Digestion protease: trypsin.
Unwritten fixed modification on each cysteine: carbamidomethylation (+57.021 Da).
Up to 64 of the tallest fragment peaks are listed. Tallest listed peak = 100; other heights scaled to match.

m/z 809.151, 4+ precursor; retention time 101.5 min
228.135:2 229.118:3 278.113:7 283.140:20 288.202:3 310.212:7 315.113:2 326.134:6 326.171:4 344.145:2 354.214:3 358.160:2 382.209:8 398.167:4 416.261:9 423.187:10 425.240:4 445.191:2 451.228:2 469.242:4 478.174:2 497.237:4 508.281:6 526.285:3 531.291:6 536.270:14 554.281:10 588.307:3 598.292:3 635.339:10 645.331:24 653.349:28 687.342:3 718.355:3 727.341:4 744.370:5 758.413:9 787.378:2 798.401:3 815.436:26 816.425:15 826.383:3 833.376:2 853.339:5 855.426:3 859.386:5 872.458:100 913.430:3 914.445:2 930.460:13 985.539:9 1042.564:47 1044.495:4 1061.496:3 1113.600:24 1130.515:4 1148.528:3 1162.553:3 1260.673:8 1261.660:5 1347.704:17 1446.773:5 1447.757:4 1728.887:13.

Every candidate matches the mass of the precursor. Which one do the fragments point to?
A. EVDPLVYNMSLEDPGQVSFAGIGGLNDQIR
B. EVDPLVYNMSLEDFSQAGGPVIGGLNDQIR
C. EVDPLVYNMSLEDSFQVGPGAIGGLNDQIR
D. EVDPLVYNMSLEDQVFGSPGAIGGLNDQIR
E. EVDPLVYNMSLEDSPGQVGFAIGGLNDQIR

A

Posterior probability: 0.99
Marked peaks: 228.135 [internal QV]; 229.118 [b2]; 278.113 [internal YN]; 283.140 [internal PGQ]; 288.202 [y2]; 310.212 [internal PLV]; 326.134 [b3-H2O]; 326.171 [internal DPL]; 344.145 [b3]; 358.160 [internal LED]; 382.209 [internal PGQV]; 398.167 [internal DPGQ]; 416.261 [y3]; 423.187 [b4-H2O]; 425.240 [internal VDPL]; 445.191 [internal SLED]; 469.242 [internal PGQVS]; 526.285 [a5]; 531.291 [y4]; 536.270 [b5-H2O]; 554.281 [b5]; 635.339 [b6-H2O]; 645.331 [y5]; 653.349 [b6]; 718.355 [internal PLVYNM]; 758.413 [y6]; 798.401 [b7-H2O]; 815.436 [y7]; 855.426 [y8-NH3]; 872.458 [y8]; 913.430 [b8-NH3]; 930.460 [b8]; 985.539 [y9]; 1042.564 [y10]; 1061.496 [b9]; 1113.600 [y11]; 1130.515 [b10-H2O]; 1148.528 [b10]; 1260.673 [y12]; 1347.704 [y13]; 1446.773 [y14]; 1728.887 [y17]